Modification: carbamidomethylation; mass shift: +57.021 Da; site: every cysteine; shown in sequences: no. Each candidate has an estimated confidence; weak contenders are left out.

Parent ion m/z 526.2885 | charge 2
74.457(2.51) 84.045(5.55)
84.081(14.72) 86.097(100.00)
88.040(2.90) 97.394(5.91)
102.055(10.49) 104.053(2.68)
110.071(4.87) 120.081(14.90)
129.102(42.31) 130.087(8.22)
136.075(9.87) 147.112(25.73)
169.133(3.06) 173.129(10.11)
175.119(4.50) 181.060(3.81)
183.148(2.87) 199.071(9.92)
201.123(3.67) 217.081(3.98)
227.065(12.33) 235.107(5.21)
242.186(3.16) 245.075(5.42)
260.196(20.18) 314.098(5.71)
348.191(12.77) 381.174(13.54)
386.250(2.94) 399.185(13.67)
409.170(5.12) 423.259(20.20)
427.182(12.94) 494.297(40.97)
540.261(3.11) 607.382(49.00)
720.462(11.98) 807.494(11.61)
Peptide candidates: {"EDSLLAYLK": "99%"}
Modifications: none | Explained intensity: 83% | Bonds covered: 7 of 8 | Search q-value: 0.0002 | Protein: CAP-Gly domain-containing protein (NEZAVI_LOCUS15131, A0A9P0MYT1) | Position in protein: 118-126 | Taxon: Nezara viridula | Neutral mass: 1050.562 Da | Order not fixed by the main ion series: E1-D2
Marked peaks:
74.457(2.51)[n/a] 84.045(5.55)[imm E-18]
84.081(14.72)[imm K-17] 86.097(100.00)[imm L/I]
88.040(2.90)[imm D] 97.394(5.91)[n/a]
102.055(10.49)[a1] 104.053(2.68)[n/a]
110.071(4.87)[n/a] 120.081(14.90)[n/a]
129.102(42.31)[y1-18] 130.087(8.22)[y1-17]
136.075(9.87)[imm Y] 147.112(25.73)[y1]
169.133(3.06)[n/a] 173.129(10.11)[SL-28 internal]
175.119(4.50)[n/a] 181.060(3.81)[n/a]
183.148(2.87)[n/a] 199.071(9.92)[n/a]
201.123(3.67)[SL internal] 217.081(3.98)[a2]
227.065(12.33)[b2-18] 235.107(5.21)[AY internal]
242.186(3.16)[y2-18] 245.075(5.42)[b2]
260.196(20.18)[y2] 314.098(5.71)[b3-18]
348.191(12.77)[LAY internal] 381.174(13.54)[n/a]
386.250(2.94)[n/a] 399.185(13.67)[n/a]
409.170(5.12)[n/a] 423.259(20.20)[y3]
427.182(12.94)[b4-18] 494.297(40.97)[y4]
540.261(3.11)[b5-18] 607.382(49.00)[y5]
720.462(11.98)[y6] 807.494(11.61)[y7]

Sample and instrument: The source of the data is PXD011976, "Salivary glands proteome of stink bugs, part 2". The sample was obtained from Nezara viridula. Sample details: material: salivary glands; sex and stage: mature female; extract: soluble protein extract, trypsin digest. Digestion enzyme: trypsin. Instrument: Q Exactive Plus.